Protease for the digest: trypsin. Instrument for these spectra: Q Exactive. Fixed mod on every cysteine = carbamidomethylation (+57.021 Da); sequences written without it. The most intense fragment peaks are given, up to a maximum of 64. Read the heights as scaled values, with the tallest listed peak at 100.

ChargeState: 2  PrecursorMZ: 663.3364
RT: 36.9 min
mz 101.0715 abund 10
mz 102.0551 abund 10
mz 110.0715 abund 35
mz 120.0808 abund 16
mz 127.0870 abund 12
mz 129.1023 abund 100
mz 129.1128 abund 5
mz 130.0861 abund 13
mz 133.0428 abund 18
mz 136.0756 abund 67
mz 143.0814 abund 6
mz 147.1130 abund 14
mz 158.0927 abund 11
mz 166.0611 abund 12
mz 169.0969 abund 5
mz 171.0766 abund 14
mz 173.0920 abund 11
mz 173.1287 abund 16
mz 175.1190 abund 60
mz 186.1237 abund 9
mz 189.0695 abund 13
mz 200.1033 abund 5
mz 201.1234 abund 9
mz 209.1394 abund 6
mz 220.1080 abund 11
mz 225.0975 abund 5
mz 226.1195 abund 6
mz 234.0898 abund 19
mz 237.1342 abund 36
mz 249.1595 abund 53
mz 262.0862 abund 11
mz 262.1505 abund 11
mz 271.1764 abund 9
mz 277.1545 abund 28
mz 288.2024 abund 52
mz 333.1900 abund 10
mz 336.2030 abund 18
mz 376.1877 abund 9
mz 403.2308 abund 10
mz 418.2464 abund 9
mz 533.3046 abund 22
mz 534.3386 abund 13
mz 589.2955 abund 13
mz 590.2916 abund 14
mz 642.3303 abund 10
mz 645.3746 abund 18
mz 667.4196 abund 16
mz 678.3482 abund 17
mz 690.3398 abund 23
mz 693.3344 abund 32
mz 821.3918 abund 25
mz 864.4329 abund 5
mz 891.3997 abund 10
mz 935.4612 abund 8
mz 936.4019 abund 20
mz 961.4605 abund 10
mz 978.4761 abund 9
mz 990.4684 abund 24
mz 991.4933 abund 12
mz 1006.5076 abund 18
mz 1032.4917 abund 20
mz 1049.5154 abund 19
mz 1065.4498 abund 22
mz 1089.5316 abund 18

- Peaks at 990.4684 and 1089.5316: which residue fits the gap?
  Gap 99.0632: valine (V), residue mass 99.0684.

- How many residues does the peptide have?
  It contains 11 residues.

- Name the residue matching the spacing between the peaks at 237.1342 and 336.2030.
  The difference is 99.0688, which corresponds to valine (V), residue mass 99.0684.

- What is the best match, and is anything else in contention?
  VHVVWDTGQER
Confidence in the match: very high

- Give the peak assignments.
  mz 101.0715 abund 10 imm. Q
mz 102.0551 abund 10 imm. E
mz 110.0715 abund 35 imm. H
mz 120.0808 abund 16 ?
mz 127.0870 abund 12 ?
mz 129.1023 abund 100 ?
mz 129.1128 abund 5 imm. R
mz 130.0861 abund 13 ?
mz 133.0428 abund 18 ?
mz 136.0756 abund 67 ?
mz 143.0814 abund 6 ?
mz 147.1130 abund 14 ?
mz 158.0927 abund 11 y1-NH3
mz 166.0611 abund 12 ?
mz 169.0969 abund 5 ?
mz 171.0766 abund 14 ?
mz 173.0920 abund 11 ?
mz 173.1287 abund 16 ?
mz 175.1190 abund 60 y1
mz 186.1237 abund 9 ?
mz 189.0695 abund 13 ?
mz 200.1033 abund 5 ?
mz 201.1234 abund 9 ?
mz 209.1394 abund 6 a2
mz 220.1080 abund 11 ?
mz 225.0975 abund 5 ?
mz 226.1195 abund 6 ?
mz 234.0898 abund 19 ?
mz 237.1342 abund 36 b2
mz 249.1595 abund 53 ?
mz 262.0862 abund 11 ?
mz 262.1505 abund 11 ?
mz 271.1764 abund 9 ?
mz 277.1545 abund 28 ?
mz 288.2024 abund 52 ?
mz 333.1900 abund 10 ?
mz 336.2030 abund 18 b3
mz 376.1877 abund 9 ?
mz 403.2308 abund 10 ?
mz 418.2464 abund 9 ?
mz 533.3046 abund 22 ?
mz 534.3386 abund 13 ?
mz 589.2955 abund 13 ?
mz 590.2916 abund 14 y5
mz 642.3303 abund 10 ?
mz 645.3746 abund 18 ?
mz 667.4196 abund 16 ?
mz 678.3482 abund 17 ?
mz 690.3398 abund 23 ?
mz 693.3344 abund 32 ?
mz 821.3918 abund 25 ?
mz 864.4329 abund 5 ?
mz 891.3997 abund 10 y7
mz 935.4612 abund 8 ?
mz 936.4019 abund 20 ?
mz 961.4605 abund 10 ?
mz 978.4761 abund 9 ?
mz 990.4684 abund 24 y8
mz 991.4933 abund 12 ?
mz 1006.5076 abund 18 ?
mz 1032.4917 abund 20 ?
mz 1049.5154 abund 19 ?
mz 1065.4498 abund 22 ?
mz 1089.5316 abund 18 y9

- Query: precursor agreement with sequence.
  m/z calculated: 663.3335. Resulting error: +4.4 ppm.

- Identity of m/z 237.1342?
  m/z 237.1342 is assigned as b2, that is, the first 2 residues (VH), charge 1+.

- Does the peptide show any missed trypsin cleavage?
  Missed cleavages: none.

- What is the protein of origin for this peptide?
  RING-type E3 ubiquitin transferase (DPMN_004161, A0A9D4MPV5), residues 96 to 106.